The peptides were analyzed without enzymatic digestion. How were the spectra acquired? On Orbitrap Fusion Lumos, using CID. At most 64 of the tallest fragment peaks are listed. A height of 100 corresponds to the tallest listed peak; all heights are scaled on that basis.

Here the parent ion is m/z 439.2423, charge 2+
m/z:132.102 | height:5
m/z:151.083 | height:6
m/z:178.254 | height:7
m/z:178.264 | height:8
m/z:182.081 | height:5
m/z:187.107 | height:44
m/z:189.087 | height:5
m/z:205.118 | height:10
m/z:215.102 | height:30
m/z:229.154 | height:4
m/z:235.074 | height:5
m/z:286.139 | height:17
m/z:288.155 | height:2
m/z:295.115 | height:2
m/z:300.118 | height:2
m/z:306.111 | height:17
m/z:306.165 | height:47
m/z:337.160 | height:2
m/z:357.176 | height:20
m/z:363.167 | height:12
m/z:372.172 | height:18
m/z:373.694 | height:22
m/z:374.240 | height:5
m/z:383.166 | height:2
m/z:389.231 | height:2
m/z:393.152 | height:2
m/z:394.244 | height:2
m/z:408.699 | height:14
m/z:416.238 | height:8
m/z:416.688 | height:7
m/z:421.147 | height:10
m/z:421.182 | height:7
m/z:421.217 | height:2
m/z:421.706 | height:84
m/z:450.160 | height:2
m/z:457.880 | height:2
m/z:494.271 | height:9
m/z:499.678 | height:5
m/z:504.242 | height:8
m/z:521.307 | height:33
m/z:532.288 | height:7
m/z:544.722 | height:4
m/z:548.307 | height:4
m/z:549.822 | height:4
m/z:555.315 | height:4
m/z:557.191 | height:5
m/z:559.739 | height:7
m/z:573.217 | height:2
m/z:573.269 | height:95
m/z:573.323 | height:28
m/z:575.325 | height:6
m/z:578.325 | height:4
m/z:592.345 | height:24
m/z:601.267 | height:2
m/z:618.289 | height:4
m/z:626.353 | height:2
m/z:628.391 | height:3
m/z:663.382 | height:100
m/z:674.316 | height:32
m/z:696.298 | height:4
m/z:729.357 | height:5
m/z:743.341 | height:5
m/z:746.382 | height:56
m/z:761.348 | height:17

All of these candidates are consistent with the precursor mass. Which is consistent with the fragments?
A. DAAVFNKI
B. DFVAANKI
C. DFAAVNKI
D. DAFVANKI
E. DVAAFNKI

Answer: E, DVAAFNKI.

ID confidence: near certain
Assignments: 132.10 [y1], 374.24 [y3], 521.31 [y4], 592.35 [y5], 663.38 [y6], 215.10 [b2], 286.14 [b3], 357.18 [b4], 504.24 [b5], 618.29 [b6], 746.38 [b7], 373.69 [b7++], 601.27 [b6-NH3], 729.36 [b7-NH3], 187.11 [a2]